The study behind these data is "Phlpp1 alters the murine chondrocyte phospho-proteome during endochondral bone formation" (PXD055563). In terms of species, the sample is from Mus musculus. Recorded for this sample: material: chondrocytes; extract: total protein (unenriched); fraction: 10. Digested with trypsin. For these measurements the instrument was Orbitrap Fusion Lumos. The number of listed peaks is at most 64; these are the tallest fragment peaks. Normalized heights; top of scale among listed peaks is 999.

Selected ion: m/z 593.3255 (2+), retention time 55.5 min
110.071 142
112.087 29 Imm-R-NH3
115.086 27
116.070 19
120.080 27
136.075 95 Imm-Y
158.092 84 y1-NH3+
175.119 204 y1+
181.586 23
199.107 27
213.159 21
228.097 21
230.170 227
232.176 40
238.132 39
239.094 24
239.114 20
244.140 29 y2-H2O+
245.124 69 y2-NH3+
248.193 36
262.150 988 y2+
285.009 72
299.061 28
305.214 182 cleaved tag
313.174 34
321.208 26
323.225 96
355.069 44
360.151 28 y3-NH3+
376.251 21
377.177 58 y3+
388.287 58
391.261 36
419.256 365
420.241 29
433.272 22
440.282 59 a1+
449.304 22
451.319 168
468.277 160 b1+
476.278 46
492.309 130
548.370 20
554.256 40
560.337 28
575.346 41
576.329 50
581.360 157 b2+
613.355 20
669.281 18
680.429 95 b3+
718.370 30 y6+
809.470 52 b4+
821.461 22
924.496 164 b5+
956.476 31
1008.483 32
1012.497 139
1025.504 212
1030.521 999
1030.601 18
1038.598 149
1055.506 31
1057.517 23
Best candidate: [+304.2071]-YLVEDSR
Match confidence: secure, 99%
PTMs: a TMTpro tag on the N-terminus
Theoretical neutral mass: 1184.6362 Da
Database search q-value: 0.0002
From protein: GDP-Man:Man(3)GlcNAc(2)-PP-Dol alpha-1,2-mannosyltransferase (Alg11, Q3TZM9)
Protein's organism: Mus musculus
Order taken from the database: none